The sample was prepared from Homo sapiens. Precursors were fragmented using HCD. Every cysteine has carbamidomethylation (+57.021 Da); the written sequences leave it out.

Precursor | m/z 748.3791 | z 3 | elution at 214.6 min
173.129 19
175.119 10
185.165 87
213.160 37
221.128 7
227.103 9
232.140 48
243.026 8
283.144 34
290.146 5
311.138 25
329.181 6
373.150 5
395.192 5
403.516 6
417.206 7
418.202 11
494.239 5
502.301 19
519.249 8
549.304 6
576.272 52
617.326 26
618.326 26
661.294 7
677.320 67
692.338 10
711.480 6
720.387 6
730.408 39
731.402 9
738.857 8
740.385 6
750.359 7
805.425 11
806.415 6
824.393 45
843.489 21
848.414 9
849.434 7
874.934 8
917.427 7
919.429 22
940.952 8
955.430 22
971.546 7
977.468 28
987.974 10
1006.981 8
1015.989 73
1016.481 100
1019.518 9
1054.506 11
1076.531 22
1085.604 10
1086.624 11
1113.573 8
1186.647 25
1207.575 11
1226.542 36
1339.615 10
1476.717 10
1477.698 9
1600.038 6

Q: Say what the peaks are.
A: 175.12 = y1; 185.17 = a2; 213.16 = b2; 227.10 = int(PE); 232.14 = y2; 418.20 = y4; 519.25 = y5; 576.27 = y6; 677.32 = y7; 738.86 = y14(2+); 824.39 = y8; 955.43 = y9; 1006.98 = y20-18(2+); 1015.99 = y20(2+); 1054.51 = y10; 1226.54 = y12; 1339.62 = y13; 1476.72 = y14

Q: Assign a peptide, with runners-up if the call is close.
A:
* LVGPESIAHIGDVMFTGTADGR (confidence 99%)

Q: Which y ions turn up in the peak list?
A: y1, y2, y4, y5, y6, y7, y8, y9, y10, y12, y13, y14 and y20.

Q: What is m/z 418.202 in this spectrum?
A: The peak at m/z 418.202 is y4: the last 4 residues (ADGR), charge 1+.

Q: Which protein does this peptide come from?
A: Adipocyte plasma membrane-associated protein (APMAP, Q9HDC9), residues 99 to 120.